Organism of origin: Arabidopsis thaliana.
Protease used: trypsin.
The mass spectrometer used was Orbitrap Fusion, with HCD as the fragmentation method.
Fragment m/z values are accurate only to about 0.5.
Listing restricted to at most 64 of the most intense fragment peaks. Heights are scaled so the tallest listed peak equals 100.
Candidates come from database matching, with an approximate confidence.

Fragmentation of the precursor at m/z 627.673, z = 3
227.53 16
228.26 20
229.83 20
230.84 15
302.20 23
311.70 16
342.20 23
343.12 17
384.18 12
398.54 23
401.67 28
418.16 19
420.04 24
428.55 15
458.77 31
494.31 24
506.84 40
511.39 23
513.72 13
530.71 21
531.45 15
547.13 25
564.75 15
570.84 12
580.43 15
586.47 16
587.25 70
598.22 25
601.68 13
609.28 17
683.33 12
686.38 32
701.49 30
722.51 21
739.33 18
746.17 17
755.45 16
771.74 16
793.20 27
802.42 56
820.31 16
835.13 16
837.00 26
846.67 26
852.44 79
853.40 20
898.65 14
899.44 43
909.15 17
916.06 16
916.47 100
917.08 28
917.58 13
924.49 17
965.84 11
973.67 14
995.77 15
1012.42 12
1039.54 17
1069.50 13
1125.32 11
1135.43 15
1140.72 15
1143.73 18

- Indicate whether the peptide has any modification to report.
  No, nothing to report.

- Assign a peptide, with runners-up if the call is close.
  LLDPEGNLINTNDLLAR
Assignment confidence: very high, 99%
Also possible: n/a

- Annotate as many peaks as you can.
  587.25 -> y5, 701.49 -> y6, 802.42 -> y7, 401.67 -> y7++, 916.47 -> y8, 458.77 -> y8++, 342.20 -> b3, 739.33 -> b7, 852.44 -> b8, 683.33 -> y6-H2O, 899.44 -> y8-NH3, 531.45 -> b10-H2O++, 853.40 -> b8 13C

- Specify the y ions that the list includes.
  y5, y6, y7 and y8.

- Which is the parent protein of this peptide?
  RNA polymerase II C-terminal domain phosphatase-like 1 (CPL1, Q5YDB6), residues 313 to 329 (other genes whose proteins hold it: 3).

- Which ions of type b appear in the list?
  b3, b7 and b8.

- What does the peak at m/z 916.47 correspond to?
  It is y8 at m/z 916.47: the last 8 residues (NTNDLLAR), charge 1+.